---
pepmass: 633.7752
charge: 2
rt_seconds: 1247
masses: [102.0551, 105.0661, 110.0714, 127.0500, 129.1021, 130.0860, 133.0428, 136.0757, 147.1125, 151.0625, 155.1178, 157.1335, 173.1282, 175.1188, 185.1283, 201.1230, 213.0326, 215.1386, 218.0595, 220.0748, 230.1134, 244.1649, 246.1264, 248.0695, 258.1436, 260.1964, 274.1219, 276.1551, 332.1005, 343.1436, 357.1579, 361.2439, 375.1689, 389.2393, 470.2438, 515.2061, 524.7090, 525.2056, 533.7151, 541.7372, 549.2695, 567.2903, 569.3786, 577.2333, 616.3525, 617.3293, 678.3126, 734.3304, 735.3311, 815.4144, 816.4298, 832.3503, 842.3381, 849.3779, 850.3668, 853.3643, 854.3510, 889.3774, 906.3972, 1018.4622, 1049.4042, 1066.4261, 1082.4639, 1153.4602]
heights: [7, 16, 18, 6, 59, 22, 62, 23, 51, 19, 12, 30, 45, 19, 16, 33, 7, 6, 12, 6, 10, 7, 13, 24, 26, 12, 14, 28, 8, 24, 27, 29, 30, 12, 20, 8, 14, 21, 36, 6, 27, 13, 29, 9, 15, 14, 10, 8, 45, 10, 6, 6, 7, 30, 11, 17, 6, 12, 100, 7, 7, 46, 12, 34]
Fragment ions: 147.1125 = y1 +K, 276.1551 = y2 +E, 389.2393 = y3 +I, 549.2695 = y4 +C(cam), 678.3126 = y5 +E, 735.3311 = y6 +G, 849.3779 = y7 +N, 906.3972 = y8 +G, 1066.4261 = y9 +C(cam), 533.7151 = y9^2, 1153.4602 = y10 +S, 577.2333 = y10^2, 201.1230 = b2 +LS, 129.1021 = y1-H2O, 130.0860 = y1-NH3, 258.1436 = y2-H2O, 832.3503 = y7-NH3, 889.3774 = y8-NH3, 1049.4042 = y9-NH3, 524.7090 = y9-H2O^2, 525.2056 = y9-NH3^2, 343.1436 = b3-H2O, 173.1282 = a2, 218.0595 = C(cam)G internal, 220.0748 = SC(cam)-CO internal, 246.1264 = C(cam)I-CO internal, 248.0695 = SC(cam) internal, 274.1219 = C(cam)I internal, 332.1005 = C(cam)GN internal, 102.0551 = immonium E, 133.0428 = immonium C(cam)
Candidate peptides:
1. LSC(cam)GNGEC(cam)IEK, secure
Mods: carbamidomethylation on C3 and carbamidomethylation on C8
Formula: C49H83N15O20S2
Calculated monoisotopic mass: 1265.5380 Da
Precursor mass error: -1.7 ppm
Intensity explained: 64%
Bond coverage: 10 of 10
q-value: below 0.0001
Source protein: Chitin-binding type-2 domain-containing protein (100122740, A0A7M7HDI1)
Protein positions: 125-135
Taxon: Nasonia vitripennis
Stretches of unproven order: none

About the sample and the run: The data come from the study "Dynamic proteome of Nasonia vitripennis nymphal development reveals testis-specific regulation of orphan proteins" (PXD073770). The sample originates from Nasonia vitripennis. enzyme=trypsin. The experiment used Q Exactive HF as its mass spectrometer.